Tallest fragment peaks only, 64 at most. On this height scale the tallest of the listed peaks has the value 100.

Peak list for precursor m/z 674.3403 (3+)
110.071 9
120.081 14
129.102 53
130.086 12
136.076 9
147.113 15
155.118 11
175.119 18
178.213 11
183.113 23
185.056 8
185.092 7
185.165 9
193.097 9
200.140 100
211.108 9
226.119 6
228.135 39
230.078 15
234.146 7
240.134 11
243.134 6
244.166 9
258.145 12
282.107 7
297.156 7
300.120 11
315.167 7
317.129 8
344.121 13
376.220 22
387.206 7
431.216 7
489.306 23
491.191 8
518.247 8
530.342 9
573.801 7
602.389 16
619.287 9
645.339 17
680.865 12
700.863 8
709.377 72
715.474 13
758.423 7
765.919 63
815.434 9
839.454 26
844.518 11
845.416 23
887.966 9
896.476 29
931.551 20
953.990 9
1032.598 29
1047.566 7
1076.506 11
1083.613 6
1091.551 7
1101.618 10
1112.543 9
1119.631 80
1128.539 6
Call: NN[+0.9840]NFLGTISEREDLNKR
ID confidence: 0.75
Also possible: N[+0.9840]NNFLGTISEREDLNKR, 0.25
Neutral mass: 2019.999 Da
Peak identities under the best match: [(175.119, "y1"), (530.342, "y4"), (573.801, "y9(2+)"), (680.865, "y11(2+)"), (709.377, "y12(2+)"), (765.919, "y13(2+)"), (839.454, "y14(2+)"), (896.476, "y15(2+)"), (953.990, "y16(2+)"), (230.078, "b2"), (344.121, "b3"), (491.191, "b4"), (700.863, "y12-NH3(2+)"), (887.966, "y15-NH3(2+)"), (431.216, "internal-TISE"), (120.081, "imm. F")]

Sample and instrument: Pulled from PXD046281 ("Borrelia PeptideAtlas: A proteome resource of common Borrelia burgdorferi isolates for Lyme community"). The sample originates from Borreliella burgdorferi. Sample details: run type: fraction series; strain: B31-5A4; extract: total proteome, high pH reversed-phase fractionation; fraction: fraction 1.